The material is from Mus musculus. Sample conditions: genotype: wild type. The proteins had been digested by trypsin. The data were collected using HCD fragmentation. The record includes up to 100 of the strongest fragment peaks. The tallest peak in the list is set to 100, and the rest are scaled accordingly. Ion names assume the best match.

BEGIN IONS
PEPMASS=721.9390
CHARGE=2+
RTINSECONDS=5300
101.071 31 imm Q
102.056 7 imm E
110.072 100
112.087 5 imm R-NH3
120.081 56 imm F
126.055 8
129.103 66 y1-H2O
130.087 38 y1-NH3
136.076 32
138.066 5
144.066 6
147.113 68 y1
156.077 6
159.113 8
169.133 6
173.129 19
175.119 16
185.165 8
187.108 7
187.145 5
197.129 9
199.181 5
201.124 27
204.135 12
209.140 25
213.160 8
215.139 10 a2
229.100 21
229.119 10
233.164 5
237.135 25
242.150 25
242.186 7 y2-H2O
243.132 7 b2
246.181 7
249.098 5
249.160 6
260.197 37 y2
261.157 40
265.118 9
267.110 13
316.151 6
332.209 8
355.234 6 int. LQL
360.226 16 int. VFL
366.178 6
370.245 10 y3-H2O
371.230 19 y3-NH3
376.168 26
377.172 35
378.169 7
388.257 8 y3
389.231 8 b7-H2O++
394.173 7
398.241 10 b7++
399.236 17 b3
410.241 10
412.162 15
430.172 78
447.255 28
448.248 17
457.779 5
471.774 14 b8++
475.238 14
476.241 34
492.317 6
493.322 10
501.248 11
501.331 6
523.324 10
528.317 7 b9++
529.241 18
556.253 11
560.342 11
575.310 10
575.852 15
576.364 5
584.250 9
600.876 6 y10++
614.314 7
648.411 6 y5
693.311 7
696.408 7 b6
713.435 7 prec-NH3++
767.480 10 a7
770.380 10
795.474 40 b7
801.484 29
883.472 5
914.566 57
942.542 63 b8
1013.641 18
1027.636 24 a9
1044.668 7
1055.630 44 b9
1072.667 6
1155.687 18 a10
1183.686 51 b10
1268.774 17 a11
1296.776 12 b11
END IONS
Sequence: IERPVTVFLQLK
Confidence in the match: 99%
Modified residues: none
Chemical formula: C68H115N17O17
Monoisotopic mass: 1441.8657 Da
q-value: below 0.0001
Species: Mus musculus
Order not fixed by the main ion series: I1-E2, P4-T6